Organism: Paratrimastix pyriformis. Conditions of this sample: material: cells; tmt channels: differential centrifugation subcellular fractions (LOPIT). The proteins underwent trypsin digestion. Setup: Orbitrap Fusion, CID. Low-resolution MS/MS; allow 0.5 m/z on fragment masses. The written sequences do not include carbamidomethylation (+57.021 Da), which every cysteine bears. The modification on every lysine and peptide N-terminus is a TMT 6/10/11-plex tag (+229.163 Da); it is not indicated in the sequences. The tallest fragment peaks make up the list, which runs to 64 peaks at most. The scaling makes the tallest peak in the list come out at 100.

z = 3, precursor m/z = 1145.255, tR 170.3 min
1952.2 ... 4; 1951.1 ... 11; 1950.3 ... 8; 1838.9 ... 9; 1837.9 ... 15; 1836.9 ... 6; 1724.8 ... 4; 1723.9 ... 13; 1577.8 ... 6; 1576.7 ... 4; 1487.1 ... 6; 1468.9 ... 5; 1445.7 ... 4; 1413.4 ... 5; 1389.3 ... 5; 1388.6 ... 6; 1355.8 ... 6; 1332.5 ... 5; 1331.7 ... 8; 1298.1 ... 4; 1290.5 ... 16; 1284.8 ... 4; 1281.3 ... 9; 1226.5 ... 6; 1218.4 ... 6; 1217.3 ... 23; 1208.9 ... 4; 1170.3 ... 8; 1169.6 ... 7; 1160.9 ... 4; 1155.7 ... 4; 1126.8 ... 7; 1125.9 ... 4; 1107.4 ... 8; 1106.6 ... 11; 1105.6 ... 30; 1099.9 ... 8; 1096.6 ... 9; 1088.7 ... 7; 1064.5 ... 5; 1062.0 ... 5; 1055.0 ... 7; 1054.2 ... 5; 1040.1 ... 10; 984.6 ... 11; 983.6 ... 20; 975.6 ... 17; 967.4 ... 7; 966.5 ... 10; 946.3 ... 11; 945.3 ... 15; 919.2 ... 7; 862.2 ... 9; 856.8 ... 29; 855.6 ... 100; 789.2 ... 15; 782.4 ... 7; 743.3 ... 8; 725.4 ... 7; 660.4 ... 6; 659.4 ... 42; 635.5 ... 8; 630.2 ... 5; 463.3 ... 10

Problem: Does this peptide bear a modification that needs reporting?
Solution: No.

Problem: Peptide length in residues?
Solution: 25 amino acid residues.

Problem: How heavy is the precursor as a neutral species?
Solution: Multiplying (m/z − 1.00728) by 3 gives a neutral mass of 3432.743 Da.

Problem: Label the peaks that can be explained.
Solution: 463.3 -> y2 +SK, 659.4 -> y4 +PV, 855.6 -> y6 +PV, 983.6 -> y7 +Q, 1096.6 -> y8 +L, 1355.8 -> y11 +GDS, 743.3 -> y12^2 +E, 635.5 -> b3 +YLE, 782.4 -> b4 +F, 945.3 -> b5 +Y, 1105.6 -> b6 +C, 1331.7 -> b8 +PE, 1445.7 -> b9 +N, 1576.7 -> b10 +M, 789.2 -> b10^2, 1723.9 -> b11 +F, 1836.9 -> b12 +L, 919.2 -> b12^2, 975.6 -> b13^2 +L, 1040.1 -> b14^2 +E, 1169.6 -> b17^2 +GDS, 1290.5 -> b19^2 +LQ, 1217.3 -> b18-18^2, 1281.3 -> b19-18^2, 966.5 -> b13-18^2 or y7-17, 660.4 -> y4 M+1, 856.8 -> y6 M+1, 946.3 -> b5 M+1, 984.6 -> y7 M+1, 1106.6 -> b6 M+1, 1332.5 -> b8 M+1, 1724.8 -> b11 M+1

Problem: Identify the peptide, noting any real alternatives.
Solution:
1. YLEFYCPENMFLLEGDSLQPVPVSK	0.99

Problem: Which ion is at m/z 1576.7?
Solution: m/z 1576.7 corresponds to b10, i.e. the first 10 residues (YLEFYCPENM), charge 1+.